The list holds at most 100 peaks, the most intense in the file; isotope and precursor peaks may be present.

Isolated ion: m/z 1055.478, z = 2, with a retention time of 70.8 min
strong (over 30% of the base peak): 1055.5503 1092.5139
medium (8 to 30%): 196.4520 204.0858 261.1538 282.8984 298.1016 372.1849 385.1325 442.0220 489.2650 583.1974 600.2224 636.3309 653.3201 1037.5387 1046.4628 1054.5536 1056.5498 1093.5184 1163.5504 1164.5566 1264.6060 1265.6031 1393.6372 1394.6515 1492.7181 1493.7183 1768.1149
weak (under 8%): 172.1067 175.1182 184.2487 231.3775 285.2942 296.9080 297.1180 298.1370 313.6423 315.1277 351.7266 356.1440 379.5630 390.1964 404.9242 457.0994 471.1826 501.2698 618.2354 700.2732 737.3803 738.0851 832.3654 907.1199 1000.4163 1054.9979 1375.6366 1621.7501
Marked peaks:
261.1538	y2 +NK
390.1964	y3 +E
489.2650	y4 +V
636.3309	y5 +F
737.3803	y6 +T
1092.5139	y9 +PEE
1163.5504	y10 +A
1264.6060	y11 +T
1393.6372	y12 +E
1492.7181	y13 +V
1621.7501	y14 +E
315.1277	b3 +QAD
618.2354	b6 +SSE
372.1849	y3-H2O
1375.6366	y12-H2O
297.1180	b3-H2O
298.1016	b3-NH3
385.1325	b4-NH3
471.1826	b5-H2O
600.2224	b6-H2O
700.2732	b7-NH3
1000.4163	b10-H2O
172.1067	a2
1046.4628	parent-H2O(2+)
298.1370	internal APE
356.1440	internal PEE
1093.5184	y9 isotope
1164.5566	y10 isotope
1265.6031	y11 isotope
1394.6515	y12 isotope
1493.7183	y13 isotope
First choice: QADSSEVETAPEETFVENK 0.99
Formula: C88H136N22O38
Theoretical neutral mass: 2108.9386 Da
Explained intensity: 52%
Source protein: Beclin-1 (BECN2, A0A671XS68)
Location: 53-71
Organism: Sparus aurata

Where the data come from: Sample from Sparus aurata. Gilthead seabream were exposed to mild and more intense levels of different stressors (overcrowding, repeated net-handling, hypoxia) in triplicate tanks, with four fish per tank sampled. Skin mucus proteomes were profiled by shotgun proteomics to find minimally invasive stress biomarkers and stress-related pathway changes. The sample: material: skin mucus; treatment: hypoxia. Enzyme: trypsin. For these measurements the instrument was Q Exactive.